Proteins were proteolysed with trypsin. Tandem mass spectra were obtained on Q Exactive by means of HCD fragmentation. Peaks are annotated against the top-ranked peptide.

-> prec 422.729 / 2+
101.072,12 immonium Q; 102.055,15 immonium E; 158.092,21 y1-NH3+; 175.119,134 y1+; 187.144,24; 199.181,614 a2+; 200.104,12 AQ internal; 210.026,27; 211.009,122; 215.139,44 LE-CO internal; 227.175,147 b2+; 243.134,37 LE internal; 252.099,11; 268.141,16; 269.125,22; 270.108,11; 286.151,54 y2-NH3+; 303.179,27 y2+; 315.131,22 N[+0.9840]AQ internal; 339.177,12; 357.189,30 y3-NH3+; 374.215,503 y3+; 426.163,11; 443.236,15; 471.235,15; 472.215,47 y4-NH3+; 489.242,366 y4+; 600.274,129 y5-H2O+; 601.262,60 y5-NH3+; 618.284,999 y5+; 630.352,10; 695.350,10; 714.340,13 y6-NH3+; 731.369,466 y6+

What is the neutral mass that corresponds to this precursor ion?
843.443 Da, the result of (m/z minus 1.00728) times 2.

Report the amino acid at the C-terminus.
Arginine, written R.

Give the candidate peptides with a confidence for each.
{"ILEN[+0.9840]AQR": 0.99}

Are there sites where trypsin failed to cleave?
Missed sites: 0.

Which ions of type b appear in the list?
b2.

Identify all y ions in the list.
y1, y2, y3, y4, y5 and y6.